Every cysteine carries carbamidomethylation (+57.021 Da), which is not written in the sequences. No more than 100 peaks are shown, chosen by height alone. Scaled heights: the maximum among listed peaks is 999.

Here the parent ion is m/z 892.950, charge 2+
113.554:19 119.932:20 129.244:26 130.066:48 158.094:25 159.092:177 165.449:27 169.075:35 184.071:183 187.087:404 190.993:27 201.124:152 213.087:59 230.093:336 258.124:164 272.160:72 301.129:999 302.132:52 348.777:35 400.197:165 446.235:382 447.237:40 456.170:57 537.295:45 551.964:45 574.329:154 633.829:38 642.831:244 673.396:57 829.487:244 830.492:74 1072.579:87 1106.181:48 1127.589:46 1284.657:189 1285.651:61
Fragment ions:
mz,ion
446.235,y4
574.329,y5
673.396,y6
829.487,y8
1072.579,y11
1284.657,y13
642.831,y13++
230.093,b1
301.129,b2
400.197,b3
158.094,y1-NH3
633.829,y13-H2O++
201.124,internal-VT
213.087,internal-PD
272.160,internal-AVT
456.170,internal-PDAGD
159.092,imm(W)
302.132,b2 M+1
447.237,y4 M+1
830.492,y8 M+1
1285.651,y13 M+1
Possible sequences:
- [+43.0058]-WAVTPDAGDGVVKPSSR - 0.85
Elemental formula: C77H121N23O26
Share of listed intensity explained: 76%
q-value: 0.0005
Protein match: DNA repair protein RAD52 homolog (RAD52, P43351)
Position in protein: 332-348
Protein's organism: Homo sapiens

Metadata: Material from Homo sapiens was analysed. Cells lysed in HEPES/Triton buffer, anti-FLAG M2 agarose immunoprecipitation, SDS elution, short SDS-PAGE run, in-gel trypsin digestion, nanoLC-MS/MS on Q Exactive. The digesting enzyme was trypsin. The spectra come from Q Exactive, and fragmentation was by HCD.